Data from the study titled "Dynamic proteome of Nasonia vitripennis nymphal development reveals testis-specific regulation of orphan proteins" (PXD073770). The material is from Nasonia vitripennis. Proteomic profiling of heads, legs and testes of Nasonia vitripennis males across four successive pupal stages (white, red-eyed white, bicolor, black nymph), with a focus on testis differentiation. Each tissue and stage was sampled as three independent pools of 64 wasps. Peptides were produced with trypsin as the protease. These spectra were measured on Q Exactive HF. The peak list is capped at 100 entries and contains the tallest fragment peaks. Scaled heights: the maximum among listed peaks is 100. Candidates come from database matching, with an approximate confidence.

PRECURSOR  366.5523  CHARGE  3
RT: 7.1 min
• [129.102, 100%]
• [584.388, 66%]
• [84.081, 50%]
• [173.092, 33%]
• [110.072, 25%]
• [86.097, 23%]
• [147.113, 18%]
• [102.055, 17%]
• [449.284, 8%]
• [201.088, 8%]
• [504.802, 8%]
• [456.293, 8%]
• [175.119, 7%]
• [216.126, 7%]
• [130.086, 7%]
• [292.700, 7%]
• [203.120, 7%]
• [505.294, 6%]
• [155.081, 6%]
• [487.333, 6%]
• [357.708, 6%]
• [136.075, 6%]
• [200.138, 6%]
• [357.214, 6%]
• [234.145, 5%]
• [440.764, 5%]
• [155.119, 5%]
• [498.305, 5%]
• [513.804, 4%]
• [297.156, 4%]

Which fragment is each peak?
* 147.113 = y1 +K
* 487.333 = y4 +ALR
* 584.388 = y5 +P
* 292.700 = y5(2+)
* 449.284 = y8(2+) +NAK
* 513.804 = y9(2+) +E
* 201.088 = b2 +AE
* 129.102 = y1-18
* 130.086 = y1-17
* 200.138 = y3-17(2+)
* 440.764 = y8-17(2+)
* 504.802 = y9-18(2+)
* 505.294 = y9-17(2+)
* 297.156 = b6-18(2+)
* 173.092 = a2
* 84.081 = Imm-K-17
* 86.097 = Imm-L/I
* 102.055 = Imm-E

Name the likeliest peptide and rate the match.
AENAKPALRK [secure, 99%]